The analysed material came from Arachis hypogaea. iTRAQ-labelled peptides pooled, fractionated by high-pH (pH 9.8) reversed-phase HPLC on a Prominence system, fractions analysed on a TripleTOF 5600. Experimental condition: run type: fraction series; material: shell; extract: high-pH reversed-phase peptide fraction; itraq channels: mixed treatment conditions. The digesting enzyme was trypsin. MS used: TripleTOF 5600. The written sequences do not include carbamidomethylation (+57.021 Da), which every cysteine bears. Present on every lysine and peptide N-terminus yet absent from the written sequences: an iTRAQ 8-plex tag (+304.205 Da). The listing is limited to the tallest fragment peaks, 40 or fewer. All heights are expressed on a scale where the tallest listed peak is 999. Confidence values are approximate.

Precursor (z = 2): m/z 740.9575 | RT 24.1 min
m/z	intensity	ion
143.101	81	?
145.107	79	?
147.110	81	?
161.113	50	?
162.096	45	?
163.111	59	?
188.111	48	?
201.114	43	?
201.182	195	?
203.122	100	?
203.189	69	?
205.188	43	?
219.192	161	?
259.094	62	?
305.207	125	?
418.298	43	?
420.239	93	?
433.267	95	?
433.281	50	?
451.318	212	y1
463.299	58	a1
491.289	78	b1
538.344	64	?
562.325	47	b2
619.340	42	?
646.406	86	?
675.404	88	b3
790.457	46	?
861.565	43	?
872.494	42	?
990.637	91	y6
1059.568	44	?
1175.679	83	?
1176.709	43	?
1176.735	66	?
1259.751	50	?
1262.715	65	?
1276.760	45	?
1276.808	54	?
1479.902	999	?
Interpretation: WALQNLK (fairly confident, 90%)
Mods: only the fixed ones
Calculated mass: 1479.9023 Da
Matched intensity: 15%
Cleavages seen: 4 of 6
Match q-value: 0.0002
Protein match: UspA domain-containing protein (Ahy_B07g086394, A0A444Y9X0)
Residues: 27-33
Species: Arachis hypogaea
Precursor neutral mass: 1479.900 Da
Order not shown by the fragments: Q4-L6